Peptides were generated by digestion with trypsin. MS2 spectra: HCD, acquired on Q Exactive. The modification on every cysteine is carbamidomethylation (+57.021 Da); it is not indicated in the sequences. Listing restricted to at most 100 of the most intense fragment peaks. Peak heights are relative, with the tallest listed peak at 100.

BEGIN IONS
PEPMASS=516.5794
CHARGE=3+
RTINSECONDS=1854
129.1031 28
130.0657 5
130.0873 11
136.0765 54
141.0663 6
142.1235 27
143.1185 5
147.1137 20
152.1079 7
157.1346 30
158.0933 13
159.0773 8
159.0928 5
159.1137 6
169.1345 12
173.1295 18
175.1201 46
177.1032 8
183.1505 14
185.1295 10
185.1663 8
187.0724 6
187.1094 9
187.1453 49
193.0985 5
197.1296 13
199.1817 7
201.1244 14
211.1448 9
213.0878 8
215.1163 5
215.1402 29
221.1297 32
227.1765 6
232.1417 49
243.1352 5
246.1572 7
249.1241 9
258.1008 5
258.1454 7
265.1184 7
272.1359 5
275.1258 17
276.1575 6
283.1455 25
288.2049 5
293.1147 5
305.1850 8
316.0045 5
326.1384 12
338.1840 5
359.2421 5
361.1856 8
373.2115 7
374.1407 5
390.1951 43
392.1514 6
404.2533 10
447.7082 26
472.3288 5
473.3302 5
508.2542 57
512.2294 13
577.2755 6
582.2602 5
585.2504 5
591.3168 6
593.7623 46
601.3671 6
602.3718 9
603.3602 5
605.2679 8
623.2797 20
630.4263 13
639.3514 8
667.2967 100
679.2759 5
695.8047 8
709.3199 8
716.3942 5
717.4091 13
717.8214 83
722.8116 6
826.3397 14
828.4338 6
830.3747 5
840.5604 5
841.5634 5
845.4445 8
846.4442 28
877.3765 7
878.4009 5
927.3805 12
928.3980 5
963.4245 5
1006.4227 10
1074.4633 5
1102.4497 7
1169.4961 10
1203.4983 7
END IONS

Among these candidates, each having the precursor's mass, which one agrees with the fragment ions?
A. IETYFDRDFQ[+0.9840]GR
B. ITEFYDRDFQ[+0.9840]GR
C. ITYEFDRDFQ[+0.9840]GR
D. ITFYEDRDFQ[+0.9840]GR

It is D, ITFYEDRDFQ[+0.9840]GR.

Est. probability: 99%
Peak labels:
Imm-Y 136.0765
y1-NH3+ 158.0933
int Q[+0.9840]G-CO 159.0773
y1+ 175.1201
int Q[+0.9840]G 187.0724
a2+ 187.1453
b2-H2O+ 197.1296
y2-NH3+ 215.1163
b2+ 215.1402
int TF-CO 221.1297
y2+ 232.1417
int TF 249.1241
int YE-CO 265.1184
int DR 272.1359
int YE 293.1147
y3+ 361.1856
y6++ 390.1951
y7++ 447.7082
y4+ 508.2542
y8++ 512.2294
y9-NH3++ 585.2504
y9++ 593.7623
y5-H2O+ 605.2679
y5+ 623.2797
y10++ 667.2967
y11++ 717.8214
y7-NH3+ 877.3765
y8-NH3+ 1006.4227
y9-NH3+ 1169.4961